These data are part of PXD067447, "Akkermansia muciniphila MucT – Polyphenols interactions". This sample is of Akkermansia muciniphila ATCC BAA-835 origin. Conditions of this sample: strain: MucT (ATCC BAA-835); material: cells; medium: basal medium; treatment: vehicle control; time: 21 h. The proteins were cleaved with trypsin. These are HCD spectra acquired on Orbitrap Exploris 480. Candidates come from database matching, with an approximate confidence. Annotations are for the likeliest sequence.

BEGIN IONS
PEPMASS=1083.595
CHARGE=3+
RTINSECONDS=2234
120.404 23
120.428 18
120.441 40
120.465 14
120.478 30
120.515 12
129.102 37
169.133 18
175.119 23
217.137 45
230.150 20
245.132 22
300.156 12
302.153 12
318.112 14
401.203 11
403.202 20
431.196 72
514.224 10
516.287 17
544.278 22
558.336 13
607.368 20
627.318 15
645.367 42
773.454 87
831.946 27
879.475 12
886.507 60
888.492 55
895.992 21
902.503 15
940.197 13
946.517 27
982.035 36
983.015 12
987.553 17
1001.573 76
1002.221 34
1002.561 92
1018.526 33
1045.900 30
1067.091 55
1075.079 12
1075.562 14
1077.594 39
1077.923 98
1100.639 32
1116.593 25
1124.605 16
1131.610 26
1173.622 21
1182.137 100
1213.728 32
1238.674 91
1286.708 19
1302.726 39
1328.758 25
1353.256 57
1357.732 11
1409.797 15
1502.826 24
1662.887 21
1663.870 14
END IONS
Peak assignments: y1 (175.119), y5 (558.336), y6 (645.367), y7 (773.454), y8 (888.492), y9 (1001.573), y10 (1100.639), y11 (1213.728), y11++ (607.368), y12 (1328.758), y15 (1662.887), y15++ (831.946), y16++ (895.992), y17++ (946.517), y18++ (982.035), y20++ (1067.091), y21++ (1131.610), y22++ (1182.137), y25++ (1353.256), y26++ (1409.797), y28++ (1502.826), y28+++ (1002.221), y29+++ (1045.900), b2 (245.132), b3 (302.153), b4 (431.196), b5 (544.278), b8 (886.507), b9 (987.553), b10 (1116.593), b11 (1173.622), b12 (1286.708), b13 (1357.732), b17++ (879.475), b19++ (1018.526), b20++ (1075.079), b21++ (1124.605), b23++ (1238.674), b6-H2O (627.318), a2 (217.137), a4 (403.202), a5 (516.287), prec-H2O+++ (1077.594), prec-NH3+++ (1077.923), int TK (230.150), int GEI (300.156), int MGE (318.112), int GEIT (401.203), y28+++ isotope (1002.561)
Putative IDs:
- IMGEITKITEGIATKGNYDLVLDKSAQALR, high
Mods: none
Elemental formula: C142H242N38O46S
Intensity explained: 85%
Protein's organism: Akkermansia muciniphila
Order not fixed by the main ion series: T6-I8, G16-N17, A26-L29